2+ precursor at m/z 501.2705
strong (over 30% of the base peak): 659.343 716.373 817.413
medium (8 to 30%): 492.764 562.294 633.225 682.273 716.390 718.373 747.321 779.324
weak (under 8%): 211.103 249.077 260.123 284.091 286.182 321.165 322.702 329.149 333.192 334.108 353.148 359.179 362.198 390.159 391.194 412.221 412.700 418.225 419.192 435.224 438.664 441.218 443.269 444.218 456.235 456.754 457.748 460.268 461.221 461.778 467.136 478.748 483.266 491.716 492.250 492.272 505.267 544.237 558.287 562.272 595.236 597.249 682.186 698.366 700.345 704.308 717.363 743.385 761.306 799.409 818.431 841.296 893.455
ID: ALTGPGSTAAR 99%
Molecular formula: C41H72N14O15 | Calculated mass: 1000.5302 Da | Mass error: -3.7 ppm | Explained intensity: 48% | Cleavages seen: 5 of 10 | Source protein: ATP-dependent protease ATPase subunit HslU (hslU, B8GW06) | Residues: 134-144 | Taxon: Caulobacter vibrioides | Observed mass: 1000.526 Da | Residues the ladder does not order: A1-L2, S7-R11
Annotated peaks:
y7	659.343
y9	817.413
y8	716.373
y6	562.294
p-NH3²⁺	492.764
y10-H2O²⁺	456.754
p-H2O²⁺	492.272
internal STA	260.123
y9-H2O	799.409
b3	286.182
y8-H2O	698.366
y5	505.267

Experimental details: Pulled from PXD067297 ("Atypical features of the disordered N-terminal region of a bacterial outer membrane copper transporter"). Taxon: Caulobacter vibrioides NA1000. Recorded for this sample: strain: NA1000; medium: PYE. Proteins were cut into peptides with trypsin. MS used: timsTOF Pro.